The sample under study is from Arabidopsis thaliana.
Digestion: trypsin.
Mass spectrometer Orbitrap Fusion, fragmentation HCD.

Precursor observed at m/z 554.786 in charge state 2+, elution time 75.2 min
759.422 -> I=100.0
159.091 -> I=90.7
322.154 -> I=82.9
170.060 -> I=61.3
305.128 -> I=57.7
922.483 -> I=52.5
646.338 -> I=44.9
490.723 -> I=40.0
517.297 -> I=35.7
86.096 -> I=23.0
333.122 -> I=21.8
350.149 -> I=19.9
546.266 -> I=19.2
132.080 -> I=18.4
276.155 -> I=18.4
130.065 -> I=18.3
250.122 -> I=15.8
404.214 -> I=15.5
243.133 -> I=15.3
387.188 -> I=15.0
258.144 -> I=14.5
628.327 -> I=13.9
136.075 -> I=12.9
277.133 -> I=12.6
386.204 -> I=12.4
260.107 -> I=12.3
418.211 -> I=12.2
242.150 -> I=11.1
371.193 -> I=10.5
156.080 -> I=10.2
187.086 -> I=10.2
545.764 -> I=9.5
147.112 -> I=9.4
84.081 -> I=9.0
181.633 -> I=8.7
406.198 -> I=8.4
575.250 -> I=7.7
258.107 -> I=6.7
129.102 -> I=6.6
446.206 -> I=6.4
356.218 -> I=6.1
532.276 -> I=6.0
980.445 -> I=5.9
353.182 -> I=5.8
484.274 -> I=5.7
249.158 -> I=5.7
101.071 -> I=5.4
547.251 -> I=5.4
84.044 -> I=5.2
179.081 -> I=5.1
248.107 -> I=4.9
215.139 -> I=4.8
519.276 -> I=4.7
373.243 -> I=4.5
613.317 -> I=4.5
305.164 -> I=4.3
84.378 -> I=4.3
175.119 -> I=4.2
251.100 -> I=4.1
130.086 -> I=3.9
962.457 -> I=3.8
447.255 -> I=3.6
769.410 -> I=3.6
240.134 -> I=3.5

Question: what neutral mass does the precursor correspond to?
The calculation (m/z − 1.00728) × 2 returns 1107.557 Da.

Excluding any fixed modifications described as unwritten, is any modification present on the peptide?
The answer is no.

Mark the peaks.
y1 +K at 147.112; y2 +E at 276.155; y3 +Q at 404.214; y4 +L at 517.297; y5 +E at 646.338; y6 +L at 759.422; y7 +Y at 922.483; b2 +WY at 350.149; b7 at 962.457; y1-H2O at 129.102; y1-NH3 at 130.086; y2-H2O at 258.144; y3-H2O at 386.204; y3-NH3 at 387.188; y5-H2O at 628.327; a2 at 322.154; LE-CO internal at 215.139; LQ internal at 242.150; LE internal at 243.133; QE internal at 258.107; ELQ-H2O internal at 353.182; LEL internal at 356.218; ELQ internal at 371.193; YLE internal at 406.198; LELQ internal at 484.274; YLEL internal at 519.276; E-H2O immonium at 84.044; K-NH3 immonium at 84.081; L/I immonium at 86.096; Q immonium at 101.071; Y immonium at 136.075; W immonium at 159.091

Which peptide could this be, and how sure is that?
WYLELQEK
Probability: 0.99

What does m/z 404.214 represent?
m/z 404.214: y3, the last 3 residues (QEK), charge 1+.

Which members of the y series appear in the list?
y1, y2, y3, y4, y5, y6 and y7.

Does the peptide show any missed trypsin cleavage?
Zero missed sites.

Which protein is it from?
Alpha-amylase 3, chloroplastic (AMY3, Q94A41), residues 512 to 519 (shared; other genes: 1).